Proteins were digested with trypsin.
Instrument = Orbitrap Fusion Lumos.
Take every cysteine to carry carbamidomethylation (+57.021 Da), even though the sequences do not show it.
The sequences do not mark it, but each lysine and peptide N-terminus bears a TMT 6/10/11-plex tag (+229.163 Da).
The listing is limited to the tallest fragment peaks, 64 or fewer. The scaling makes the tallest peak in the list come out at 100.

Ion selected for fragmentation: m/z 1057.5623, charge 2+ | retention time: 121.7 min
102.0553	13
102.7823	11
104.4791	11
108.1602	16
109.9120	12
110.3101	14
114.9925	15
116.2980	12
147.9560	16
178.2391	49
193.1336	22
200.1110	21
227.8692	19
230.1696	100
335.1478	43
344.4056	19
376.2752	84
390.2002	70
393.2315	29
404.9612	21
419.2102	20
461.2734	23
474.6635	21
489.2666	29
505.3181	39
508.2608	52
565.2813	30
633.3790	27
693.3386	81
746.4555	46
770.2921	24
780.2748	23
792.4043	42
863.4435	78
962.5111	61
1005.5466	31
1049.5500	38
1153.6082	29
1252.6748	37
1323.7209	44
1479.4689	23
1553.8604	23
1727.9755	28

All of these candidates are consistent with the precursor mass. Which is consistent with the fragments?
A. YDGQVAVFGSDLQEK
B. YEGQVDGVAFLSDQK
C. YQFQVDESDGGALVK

YDGQVAVFGSDLQEK, choice A. How many b and y ions does each candidate match? 12 for A, 2 for B and 2 for C.

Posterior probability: 99%
Ions assigned:
102.0553	immonium E
230.1696	tag ion
376.2752	y1+
393.2315	b1+
505.3181	y2+
508.2608	b2+
565.2813	b3+
633.3790	y3+
693.3386	b4+
746.4555	y4+
792.4043	b5+
863.4435	b6+
962.5111	b7+
1005.5466	y7+